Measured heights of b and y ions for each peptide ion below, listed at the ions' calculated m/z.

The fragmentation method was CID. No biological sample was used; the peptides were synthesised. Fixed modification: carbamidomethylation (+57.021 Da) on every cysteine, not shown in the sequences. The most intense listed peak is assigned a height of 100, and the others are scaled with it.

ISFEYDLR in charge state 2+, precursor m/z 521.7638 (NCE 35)
175.1190  6 "y1"
201.1234  27 "b2"
288.2030  41 "y2"
348.1716  3 "y5²⁺"
348.1918  3 "b3"
403.2299  12 "y3"
421.7058  36 "y6²⁺"
465.2218  6 "y7²⁺"
477.2344  18 "b4"
566.2933  45 "y4"
640.2977  4 "b5"
695.3359  34 "y5"
755.3246  22 "b6"
842.4043  100 "y6"
868.4087  3 "b7"
929.4363  32 "y7"

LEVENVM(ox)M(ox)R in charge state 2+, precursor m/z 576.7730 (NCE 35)
175.1190  1 "y1"
243.1339  50 "b2"
284.6327  1 "y4²⁺"
322.1544  9 "y2"
341.6542  2 "y5²⁺"
342.2024  18 "b3"
406.1755  4 "y6²⁺"
455.7097  100 "y7²⁺"
469.1898  71 "y3"
471.2449  22 "b4"
520.2310  7 "y8²⁺"
568.2582  45 "y4"
585.2878  3 "b5"
682.3011  76 "y5"
684.3563  20 "b6"
811.3437  75 "y6"
831.3917  5 "b7"
910.4121  90 "y7"
978.4271  3 "b8"
1039.4547  2 "y8"

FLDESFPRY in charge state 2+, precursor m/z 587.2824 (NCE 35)
182.0812  1 "y1"
261.1598  27 "b2"
338.1823  8 "y2"
376.1867  14 "b3"
435.2350  56 "y3"
457.2061  3 "y7²⁺"
496.7455  9 "b8²⁺"
505.2293  16 "b4"
513.7482  2 "y8²⁺"
582.3035  20 "y4"
592.2613  3 "b5"
669.3355  38 "y5"
739.3297  16 "b6"
798.3781  17 "y6"
836.3825  3 "b7"
913.4050  100 "y7"
992.4836  4 "b8"
1026.4891  2 "y8"

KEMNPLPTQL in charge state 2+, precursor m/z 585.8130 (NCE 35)
258.1448  1 "b2"
260.1605  5 "y2"
300.6441  1 "b5²⁺"
357.1862  1 "b6²⁺"
361.2082  2 "y3"
389.1853  5 "b3"
405.7126  1 "b7²⁺"
456.2364  2 "b8²⁺"
458.2609  83 "y4"
503.2282  21 "b4"
520.2657  44 "b9²⁺"
571.3450  2 "y5"
600.2810  1 "b5"
668.3978  23 "y6"
713.3651  100 "b6"
782.4407  5 "y7"
810.4178  3 "b7"
911.4655  10 "b8"
913.4811  1 "y8"
1039.5240  4 "b9"
1042.5238  1 "y9"

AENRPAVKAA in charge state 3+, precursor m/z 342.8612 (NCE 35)
161.0921  1 "y2"
201.0870  18 "b2"
230.1499  1 "y5²⁺"
236.1192  3 "b4²⁺"
278.6763  5 "y6²⁺"
284.6455  1 "b5²⁺"
289.1870  1 "y3"
315.1299  1 "b3"
320.1641  2 "b6²⁺"
356.7269  4 "y7²⁺"
369.6983  1 "b7²⁺"
388.2554  2 "y4"
413.7483  100 "y8²⁺"
433.7458  1 "b8²⁺"
459.2926  1 "y5"
469.2643  6 "b9²⁺"
471.2310  2 "b4"
478.2696  22 "y9²⁺"
556.3453  2 "y6"
568.2838  1 "b5"
639.3209  1 "b6"
738.3893  1 "b7"

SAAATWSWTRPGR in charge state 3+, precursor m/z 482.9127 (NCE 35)
159.0764  8 "b2"
175.1190  1 "y1"
230.1135  6 "b3"
232.1404  1 "y2"
243.1508  1 "y4²⁺"
293.6746  1 "y5²⁺"
301.1506  4 "b4"
329.1932  1 "y3"
386.7143  2 "y6²⁺"
402.1983  2 "b5"
430.2303  9 "y7²⁺"
523.2700  16 "y8²⁺"
559.7725  1 "b10²⁺"
573.7938  30 "y9²⁺"
586.3420  3 "y5"
588.2776  1 "b6"
609.3123  18 "y10²⁺"
636.8096  2 "b12²⁺"
644.8309  100 "y11²⁺"
675.3097  1 "b7"
680.3495  2 "y12²⁺"
772.4213  1 "y6"
861.3890  1 "b8"
962.4366  1 "b9"
1045.5326  1 "y8"
1217.6174  1 "y10"